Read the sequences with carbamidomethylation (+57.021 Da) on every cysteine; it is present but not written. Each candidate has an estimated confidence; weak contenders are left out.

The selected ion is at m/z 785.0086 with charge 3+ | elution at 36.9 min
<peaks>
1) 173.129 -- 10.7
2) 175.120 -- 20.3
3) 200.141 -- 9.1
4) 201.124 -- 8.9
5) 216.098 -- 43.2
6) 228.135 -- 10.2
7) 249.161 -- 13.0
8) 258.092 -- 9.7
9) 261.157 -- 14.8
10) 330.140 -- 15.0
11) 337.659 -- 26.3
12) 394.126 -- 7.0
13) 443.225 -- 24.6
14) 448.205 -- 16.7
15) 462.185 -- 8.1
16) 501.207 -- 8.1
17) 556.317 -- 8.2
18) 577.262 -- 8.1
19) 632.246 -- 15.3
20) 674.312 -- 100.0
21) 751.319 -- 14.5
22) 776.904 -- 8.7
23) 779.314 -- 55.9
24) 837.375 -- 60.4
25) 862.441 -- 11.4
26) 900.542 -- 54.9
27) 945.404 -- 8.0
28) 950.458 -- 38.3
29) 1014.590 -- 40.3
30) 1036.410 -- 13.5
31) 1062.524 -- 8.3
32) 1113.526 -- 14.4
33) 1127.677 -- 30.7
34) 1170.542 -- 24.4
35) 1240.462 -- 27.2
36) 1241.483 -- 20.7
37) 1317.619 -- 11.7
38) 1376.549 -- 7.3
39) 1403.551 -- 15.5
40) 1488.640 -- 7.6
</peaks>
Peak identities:
y1: 175.12
y5: 577.26
y6: 674.31
y6++: 337.66
y7: 837.38
y8: 950.46
y9: 1113.53
y10: 1170.54
y11: 1317.62
b4: 501.21
b5: 632.25
b6: 779.31
b8: 1036.41
b11: 1403.55
y4-NH3++: 216.10
a6: 751.32
int(PC): 258.09
int(PCFG): 462.19
Leading candidate: DRNDMFPCFGYLYPEGTDR
Est. probability: 99%
Modified residues: only the fixed ones
Molecular formula: C103H145N27O33S2
Mass error: +4.3 ppm
Cleavages seen: 11 of 18
Order not fixed by the main ion series: D1-D4, P7-C8, E15-D18
Apparently also in the isolation window: NTNLLNPTDITIIK (2+, m/z 785.45): b3 330.14, b4 443.23, y8 900.54, y9 1014.59, y10 1127.68

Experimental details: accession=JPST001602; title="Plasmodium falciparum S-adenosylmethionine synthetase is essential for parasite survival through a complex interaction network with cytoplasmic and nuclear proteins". The sample: organism: Plasmodium falciparum; strain: NF54; extract: streptavidin pull-down of biotinylated proteins; method: nanoLC-MS/MS Orbitrap Exploris 480 DDA positive mode. The proteins were cleaved with trypsin. Dissociation method: HCD.